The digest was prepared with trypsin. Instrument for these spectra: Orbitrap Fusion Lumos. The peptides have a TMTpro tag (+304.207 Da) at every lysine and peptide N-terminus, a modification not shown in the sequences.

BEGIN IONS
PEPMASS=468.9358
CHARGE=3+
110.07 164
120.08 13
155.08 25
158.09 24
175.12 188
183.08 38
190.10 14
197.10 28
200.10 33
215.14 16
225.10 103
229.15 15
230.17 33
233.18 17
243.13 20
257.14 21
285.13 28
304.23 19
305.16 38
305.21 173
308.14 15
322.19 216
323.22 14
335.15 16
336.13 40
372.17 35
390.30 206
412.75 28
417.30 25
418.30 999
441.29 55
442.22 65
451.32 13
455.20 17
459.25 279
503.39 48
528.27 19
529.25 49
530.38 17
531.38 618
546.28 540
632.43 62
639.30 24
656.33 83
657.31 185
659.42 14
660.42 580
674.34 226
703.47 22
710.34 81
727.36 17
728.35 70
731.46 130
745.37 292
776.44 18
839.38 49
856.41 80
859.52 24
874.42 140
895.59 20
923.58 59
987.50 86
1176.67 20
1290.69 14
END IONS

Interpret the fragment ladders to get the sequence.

With m/z 468.9358 and charge 3+, the precursor has a neutral mass of 1403.786 Da.

y series, read from the C-terminus, starting from water plus a proton (19.018):
y1 175.12: +156.10 = R
y2 322.19: +147.07 = F
y3 459.25: +137.06 = H
y4 546.28: +87.03 = S
y5 674.34: +128.06 = Q
y6 745.37: +71.03 = A
y7 874.42: +129.05 = E
y8 987.50: +113.08 = L/I
From the final y ion to the whole peptide (MH+): 417.29 = L/I with the terminal +304.21

For the b series, read from the N-terminus and start from a proton (1.007):
b1 418.30: +417.29 = L/I with the terminal +304.21
b2 531.38: +113.08 = L/I
b3 660.42: +129.04 = E
b4 731.46: +71.04 = A
b5 859.52: +128.06 = Q

Result: LLEAQSHFR, 1403.785 Da (calculated). Caveat: nothing in these steps tells L from I.

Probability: 0.99
Annotation:
- 110.07: immonium H
- 120.08: immonium F
- 158.09: y1-NH3
- 175.12: y1
- 197.10: int SH-CO
- 200.10: int AQ
- 215.14: int LE-CO
- 225.10: int SH
- 243.13: int LE
- 257.14: int HF-CO
- 285.13: int HF
- 305.16: y2-NH3
- 305.21: cleaved tag
- 322.19: y2
- 372.17: int SHF
- 390.30: a1
- 418.30: b1
- 442.22: y3-NH3
- 459.25: y3
- 503.39: a2
- 528.27: y4-H2O
- 529.25: y4-NH3
- 531.38: b2
- 546.28: y4
- 632.43: a3
- 656.33: y5-H2O
- 657.31: y5-NH3
- 660.42: b3
- 674.34: y5
- 703.47: a4
- 727.36: y6-H2O
- 728.35: y6-NH3
- 731.46: b4
- 745.37: y6
- 856.41: y7-H2O
- 859.52: b5
- 874.42: y7
- 987.50: y8